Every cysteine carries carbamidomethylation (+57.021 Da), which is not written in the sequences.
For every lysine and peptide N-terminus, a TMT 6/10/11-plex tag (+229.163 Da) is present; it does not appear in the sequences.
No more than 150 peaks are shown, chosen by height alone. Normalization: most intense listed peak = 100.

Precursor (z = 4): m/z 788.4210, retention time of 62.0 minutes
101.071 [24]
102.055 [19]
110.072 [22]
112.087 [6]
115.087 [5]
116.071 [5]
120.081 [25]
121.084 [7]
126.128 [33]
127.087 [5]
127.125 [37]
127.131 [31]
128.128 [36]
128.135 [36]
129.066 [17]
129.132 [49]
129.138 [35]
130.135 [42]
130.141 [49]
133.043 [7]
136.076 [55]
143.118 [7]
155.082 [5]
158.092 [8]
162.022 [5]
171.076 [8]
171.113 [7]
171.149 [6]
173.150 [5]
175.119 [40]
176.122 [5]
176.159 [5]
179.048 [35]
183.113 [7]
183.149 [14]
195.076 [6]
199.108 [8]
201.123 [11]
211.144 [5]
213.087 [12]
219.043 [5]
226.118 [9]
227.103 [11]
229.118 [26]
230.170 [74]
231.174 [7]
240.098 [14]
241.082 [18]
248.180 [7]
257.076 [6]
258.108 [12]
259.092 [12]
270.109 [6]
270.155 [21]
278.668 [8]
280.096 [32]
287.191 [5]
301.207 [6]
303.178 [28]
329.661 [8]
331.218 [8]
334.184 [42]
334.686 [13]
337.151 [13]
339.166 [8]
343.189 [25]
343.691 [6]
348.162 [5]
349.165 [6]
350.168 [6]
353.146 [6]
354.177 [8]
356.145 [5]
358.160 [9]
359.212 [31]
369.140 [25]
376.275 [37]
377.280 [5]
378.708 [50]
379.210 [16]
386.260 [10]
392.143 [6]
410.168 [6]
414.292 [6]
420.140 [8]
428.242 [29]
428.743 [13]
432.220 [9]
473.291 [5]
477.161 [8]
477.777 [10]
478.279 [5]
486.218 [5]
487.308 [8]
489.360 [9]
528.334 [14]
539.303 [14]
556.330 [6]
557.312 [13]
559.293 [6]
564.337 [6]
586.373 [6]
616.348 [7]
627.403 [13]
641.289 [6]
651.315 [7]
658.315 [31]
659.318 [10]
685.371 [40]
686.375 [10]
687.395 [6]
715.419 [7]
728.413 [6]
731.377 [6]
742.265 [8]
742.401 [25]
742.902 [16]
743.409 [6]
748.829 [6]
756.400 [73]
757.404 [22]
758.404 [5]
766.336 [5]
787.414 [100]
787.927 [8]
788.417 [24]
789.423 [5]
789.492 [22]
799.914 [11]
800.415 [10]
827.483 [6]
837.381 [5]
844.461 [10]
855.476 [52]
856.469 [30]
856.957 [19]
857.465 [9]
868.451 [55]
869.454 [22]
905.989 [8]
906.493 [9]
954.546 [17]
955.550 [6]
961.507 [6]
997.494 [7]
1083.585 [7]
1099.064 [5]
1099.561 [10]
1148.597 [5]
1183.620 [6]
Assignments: y1 (175.119), y2 (303.178), y3 (432.220), y5 (658.315), y5++ (329.661), y7 (868.451), y8 (997.494), y10++ (742.401), y11++ (799.914), y13++ (905.989), y16++ (1099.064), y17++ (1148.597), b1 (359.212), b3 (557.312), b4 (685.371), b6 (855.476), b7 (954.546), b8 (1083.585), y1-NH3 (158.092), y5-NH3 (641.289), y14-NH3++ (961.507), b3-H2O (539.303), a1 (331.218), a6 (827.483), p++++ (788.417), EEP internal (356.145), VEE internal (358.160), VEEQ internal (486.218), LDK internal (586.373), KEE internal (616.348), LDKE internal (715.419), DKEE internal (731.377), imm(Q) (101.071), imm(E) (102.055), imm(R-NH3) (112.087), whole tag (230.170), reporter ion (126.128), reporter ion (127.125), reporter ion (127.131), reporter ion (128.128), reporter ion (128.135), reporter ion (129.132), reporter ion (129.138), reporter ion (130.135), reporter ion (130.141), y1 13C (176.122), whole tag 13C (231.174), y5 13C (659.318), b4 13C (686.375), y10++ 13C (742.902), y10++ 13C2 (743.409), y11++ 13C (800.415), y7 13C (869.454), y13++ 13C (906.493), b7 13C (955.550), y16++ 13C (1099.561)
Match: EPTQAVVEEQVLDKEEPLPEEQR - 0.99
Modified residues: only the fixed ones
Chemical formula: C131[13C]8H226N32[15N]2O48
Calculated mass: 3149.6498 Da
Backbone bonds with an ion: 15 of 22
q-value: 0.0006
Order not fixed by the main ion series: P2-T3, A5-V6, E9-Q10, V11-L12, K14-E15, P17-L18, P19-E20

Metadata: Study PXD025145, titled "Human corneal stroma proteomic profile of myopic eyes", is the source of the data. The analysed material came from Homo sapiens. Cross-sectional case-control study comparing the corneal stroma proteome of eyes with low versus high myopia, using lenticules removed during small incision lenticule extraction surgery. Nine eyes per group were pooled into three mixtures per group, labelled with TMT and analysed together in one multiplex split into fractions; key proteins were validated by PRM. Sample conditions: run type: fraction series; material: corneal stroma tissue (surgical lenticule); clinical group: myopia; tmt channels: low myopia (3 pools) and high myopia (3 pools); fraction: fraction 2. Cleaved with trypsin. How were the spectra acquired? On Q Exactive, using HCD.